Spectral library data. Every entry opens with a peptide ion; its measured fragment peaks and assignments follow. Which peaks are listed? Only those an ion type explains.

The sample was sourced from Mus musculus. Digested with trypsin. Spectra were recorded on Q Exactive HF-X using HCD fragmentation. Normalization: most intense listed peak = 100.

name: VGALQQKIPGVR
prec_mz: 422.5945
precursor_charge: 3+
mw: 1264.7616
ms2:
  129.102: 63  # a2+
  157.097: 27  # b2+
  175.119: 39  # y1+
  242.150: 22  # internal GAL
  331.208: 10  # y3+
  370.208: 7  # internal LQQ
  411.235: 10  # y4-NH3+
  428.261: 100  # y4+
  541.347: 24  # y5+
  583.854: 45  # y11++
  584.353: 50  # y11++ isotope
  669.442: 23  # y6+
  797.502: 23  # y7+
  908.525: 3  # y8-NH3+
  925.564: 11  # y8+
ID confidence: near certain